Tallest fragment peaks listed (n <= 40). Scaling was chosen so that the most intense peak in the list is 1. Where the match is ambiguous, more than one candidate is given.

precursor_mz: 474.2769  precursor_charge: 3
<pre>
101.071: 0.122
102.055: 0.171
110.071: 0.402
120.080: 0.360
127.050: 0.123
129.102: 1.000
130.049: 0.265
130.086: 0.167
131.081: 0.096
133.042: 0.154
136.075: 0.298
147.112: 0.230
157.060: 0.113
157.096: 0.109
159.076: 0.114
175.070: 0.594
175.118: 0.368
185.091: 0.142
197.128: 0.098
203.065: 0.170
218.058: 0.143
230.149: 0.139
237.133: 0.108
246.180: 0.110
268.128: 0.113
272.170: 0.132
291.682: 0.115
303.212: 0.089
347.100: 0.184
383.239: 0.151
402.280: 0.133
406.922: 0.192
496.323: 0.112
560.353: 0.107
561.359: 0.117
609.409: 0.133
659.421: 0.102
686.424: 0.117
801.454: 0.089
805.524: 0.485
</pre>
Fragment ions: 147.11: y1 +K, 246.18: y2 +V, 383.24: y3 +H, 496.32: y4 +L, 609.41: y5 +L, 805.52: y7 +PV, 561.36: y10++ +STK, 406.92: y11+++ +P, 203.07: b2 +DS, 129.10: y1-H2O, 130.09: y1-NH3, 175.07: a2, 560.35: int PVLLH, 659.42: int PVLLHV, 110.07: imm. H
Assignment: DSPSTKPVLLHVK
Probability correct: 99%
Lower-ranked matches: none
Modifications: none
Error: +0.2 ppm
Backbone bonds with an ion: 8 of 12
From protein: 1-deoxy-D-xylulose-5-phosphate synthase (DXS, B7S452)
Protein positions: 328-340
Protein's organism: Phaeodactylum tricornutum

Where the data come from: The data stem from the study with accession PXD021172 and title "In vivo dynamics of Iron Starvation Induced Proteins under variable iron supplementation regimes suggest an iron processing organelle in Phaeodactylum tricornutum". Biological source: Phaeodactylum tricornutum. Conditions of this sample: material: cells. Digestion: trypsin. MS instrument: Q Exactive Plus.